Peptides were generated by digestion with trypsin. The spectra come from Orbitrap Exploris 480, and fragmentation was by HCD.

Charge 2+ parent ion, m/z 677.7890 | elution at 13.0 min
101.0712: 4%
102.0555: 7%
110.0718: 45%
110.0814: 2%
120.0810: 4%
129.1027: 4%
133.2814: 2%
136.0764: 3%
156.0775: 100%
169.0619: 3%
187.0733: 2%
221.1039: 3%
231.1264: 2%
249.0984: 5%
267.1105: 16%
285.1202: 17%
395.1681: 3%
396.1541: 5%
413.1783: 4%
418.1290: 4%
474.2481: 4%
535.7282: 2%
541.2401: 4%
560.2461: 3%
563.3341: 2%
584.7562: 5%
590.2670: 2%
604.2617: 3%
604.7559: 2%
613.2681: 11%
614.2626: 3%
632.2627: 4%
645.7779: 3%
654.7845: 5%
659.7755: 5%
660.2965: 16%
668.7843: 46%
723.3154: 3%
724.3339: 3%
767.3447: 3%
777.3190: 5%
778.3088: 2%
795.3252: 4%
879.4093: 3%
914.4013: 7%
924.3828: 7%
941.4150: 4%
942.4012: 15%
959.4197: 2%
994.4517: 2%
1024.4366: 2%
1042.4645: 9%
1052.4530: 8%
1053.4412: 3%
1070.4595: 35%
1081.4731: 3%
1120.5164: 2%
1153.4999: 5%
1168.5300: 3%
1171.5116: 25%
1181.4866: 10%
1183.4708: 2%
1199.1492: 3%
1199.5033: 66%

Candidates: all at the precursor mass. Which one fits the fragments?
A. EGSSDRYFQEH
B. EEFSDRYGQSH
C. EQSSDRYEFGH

A, that is, EGSSDRYFQEH. Ion matches (b and y): 18 for A, 3 for B and 3 for C.

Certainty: near certain, 99%
Ions assigned:
101.0712,immonium Q
102.0555,a1
110.0718,immonium H
120.0810,immonium F
136.0764,immonium Y
156.0775,y1
169.0619,b2-H2O
187.0733,b2
267.1105,y2-H2O
285.1202,y2
395.1681,y3-H2O
396.1541,y3-NH3
413.1783,y3
535.7282,b9^2+
541.2401,y8^2+
560.2461,y4
584.7562,y9^2+
604.2617,y10-H2O^2+
604.7559,y10-NH3^2+
613.2681,y10^2+
614.2626,b6-H2O
632.2627,b6
668.7843,parent-H2O^2+
723.3154,y5
777.3190,b7-H2O
778.3088,b7-NH3
795.3252,b7
879.4093,y6
914.4013,a8
924.3828,b8-H2O
942.4012,b8
994.4517,y7
1042.4645,a9
1052.4530,b9-H2O
1053.4412,b9-NH3
1070.4595,b9
1081.4731,y8
1171.5116,a10
1181.4866,b10-H2O
1199.5033,b10